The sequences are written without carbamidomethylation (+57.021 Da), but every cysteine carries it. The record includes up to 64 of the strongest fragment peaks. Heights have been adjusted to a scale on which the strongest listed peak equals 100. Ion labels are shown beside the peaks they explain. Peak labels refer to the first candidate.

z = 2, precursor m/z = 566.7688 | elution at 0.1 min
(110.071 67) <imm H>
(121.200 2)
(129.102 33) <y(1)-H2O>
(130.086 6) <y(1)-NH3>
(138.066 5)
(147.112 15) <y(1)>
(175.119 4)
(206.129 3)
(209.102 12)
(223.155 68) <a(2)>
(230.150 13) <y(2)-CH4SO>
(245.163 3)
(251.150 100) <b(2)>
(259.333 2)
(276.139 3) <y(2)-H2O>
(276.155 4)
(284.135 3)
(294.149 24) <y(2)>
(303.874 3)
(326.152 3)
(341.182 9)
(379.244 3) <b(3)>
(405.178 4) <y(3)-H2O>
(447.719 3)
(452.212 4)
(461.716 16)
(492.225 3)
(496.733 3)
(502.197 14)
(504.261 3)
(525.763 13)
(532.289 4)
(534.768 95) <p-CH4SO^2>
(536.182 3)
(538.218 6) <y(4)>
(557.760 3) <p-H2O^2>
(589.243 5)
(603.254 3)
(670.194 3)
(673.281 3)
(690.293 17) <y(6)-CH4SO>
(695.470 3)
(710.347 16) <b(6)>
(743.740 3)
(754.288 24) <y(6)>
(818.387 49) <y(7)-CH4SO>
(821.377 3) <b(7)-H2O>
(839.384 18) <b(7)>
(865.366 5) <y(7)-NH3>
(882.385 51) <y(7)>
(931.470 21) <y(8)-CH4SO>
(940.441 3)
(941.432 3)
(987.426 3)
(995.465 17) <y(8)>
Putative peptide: HLKSEDEM(+15.99)K (99%)
Formula: C46H77N13O18S; Precursor error: +0.0 ppm; Intensity explained: 82%; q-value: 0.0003; Protein match: Myoglobin (MB, P02144); Precursor neutral mass: 1131.523 Da; Order taken from the database: S4-E5

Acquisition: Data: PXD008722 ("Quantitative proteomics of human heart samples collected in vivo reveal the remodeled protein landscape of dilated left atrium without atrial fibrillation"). Sample from Homo sapiens. Sample conditions: material: right atrium biopsy; clinical group: mitral valve regurgitation; fraction: 4. The peptides result from digestion with trypsin. MS/MS on Q Exactive, fragmentation by HCD.